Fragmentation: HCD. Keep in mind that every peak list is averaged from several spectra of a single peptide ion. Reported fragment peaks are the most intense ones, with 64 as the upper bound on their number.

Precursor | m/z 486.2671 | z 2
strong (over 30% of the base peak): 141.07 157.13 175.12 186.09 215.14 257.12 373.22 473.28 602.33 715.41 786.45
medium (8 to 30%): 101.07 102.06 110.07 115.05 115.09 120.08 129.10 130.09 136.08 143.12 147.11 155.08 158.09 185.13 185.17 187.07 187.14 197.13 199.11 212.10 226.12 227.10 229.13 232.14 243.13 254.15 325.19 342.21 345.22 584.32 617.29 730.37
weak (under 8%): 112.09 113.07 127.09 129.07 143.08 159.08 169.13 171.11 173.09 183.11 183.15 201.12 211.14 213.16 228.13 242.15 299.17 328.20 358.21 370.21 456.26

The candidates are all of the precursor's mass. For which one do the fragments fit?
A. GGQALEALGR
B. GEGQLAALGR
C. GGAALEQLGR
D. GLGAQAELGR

C: GGAALEQLGR. Looking at matched b and y ions, we get 4 for A, 4 for B, 12 for C and 6 for D.

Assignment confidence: very high, 99%
Annotation:
- y1, 175.12
- y2, 232.14
- y3, 345.22
- y4, 473.28
- y5, 602.33
- y6, 715.41
- y6^2, 358.21
- y7, 786.45
- b2, 115.05
- b3, 186.09
- b4, 257.12
- b5, 370.21
- y3-NH3, 328.20
- y4-NH3, 456.26
- y5-H2O, 584.32
- a3, 158.09
- a4, 229.13
- a5, 342.21
- int. AA-CO, 115.09
- int. GA, 129.07
- int. AA, 143.08
- int. LG-CO, 143.12
- int. AL-CO, 157.13
- int. LG, 171.11
- int. AL, 185.13
- int. LE-CO, 215.14
- int. QL, 242.15
- int. LE, 243.13
- int. QLG, 299.17
- immonium Q, 101.07
- immonium E, 102.06
- immonium R-NH3, 112.09